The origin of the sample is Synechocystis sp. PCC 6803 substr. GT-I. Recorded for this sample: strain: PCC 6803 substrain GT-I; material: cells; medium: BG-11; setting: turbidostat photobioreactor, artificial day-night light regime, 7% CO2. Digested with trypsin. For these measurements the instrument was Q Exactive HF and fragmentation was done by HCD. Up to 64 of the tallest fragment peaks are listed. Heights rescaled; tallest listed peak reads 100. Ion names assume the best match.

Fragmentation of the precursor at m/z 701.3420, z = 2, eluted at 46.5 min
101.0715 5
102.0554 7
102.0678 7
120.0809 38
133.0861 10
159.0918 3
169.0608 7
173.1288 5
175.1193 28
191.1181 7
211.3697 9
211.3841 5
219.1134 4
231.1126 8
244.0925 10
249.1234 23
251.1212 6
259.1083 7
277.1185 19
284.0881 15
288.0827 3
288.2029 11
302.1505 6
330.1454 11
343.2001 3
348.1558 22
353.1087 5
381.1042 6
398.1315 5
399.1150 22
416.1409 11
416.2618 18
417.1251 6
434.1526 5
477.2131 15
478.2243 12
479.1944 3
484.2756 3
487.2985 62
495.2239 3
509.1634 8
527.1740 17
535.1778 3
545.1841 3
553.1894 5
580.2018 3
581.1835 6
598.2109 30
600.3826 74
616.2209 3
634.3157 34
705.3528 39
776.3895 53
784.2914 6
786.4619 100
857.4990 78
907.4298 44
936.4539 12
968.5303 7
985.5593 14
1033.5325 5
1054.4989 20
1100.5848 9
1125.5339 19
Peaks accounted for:
y1 +R 175.1193
y2 +I 288.2029
y3 +Q 416.2618
y4 +A 487.2985
y5 +L 600.3826
y6 +W 786.4619
y7 +A 857.4990
y8 +Q 985.5593
y9 +D 1100.5848
b4 417.1251
b5 +Q 545.1841
b6 +A 616.2209
y8-NH3 968.5303
b2-H2O 169.0608
b3-H2O 284.0881
b4-H2O 399.1150
b5-H2O 527.1740
b6-H2O 598.2109
b7-H2O 784.2914
a1 102.0554
internal-DQ 244.0925
internal-GDD 288.0827
internal-GDDQ 416.1409
imm(Q) 101.0715
imm(W) 159.0918
Assignment: EGDDQAWLAQIR
Certainty: 99%
Molecular formula: C60H92N18O21
Precursor error: +0.7 ppm
Cleavages seen: 9 of 11
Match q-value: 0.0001
Species: Synechocystis sp.
Probably mixed in: EFAFMAAGVSSER (2+, m/z 701.33): b2 277.1185, b3 348.1558, y4 478.2243, b4 495.2239, y6 634.3157, y7 705.3528, y8 776.3895, y9 907.4298, y10 1054.4989, y11 1125.5339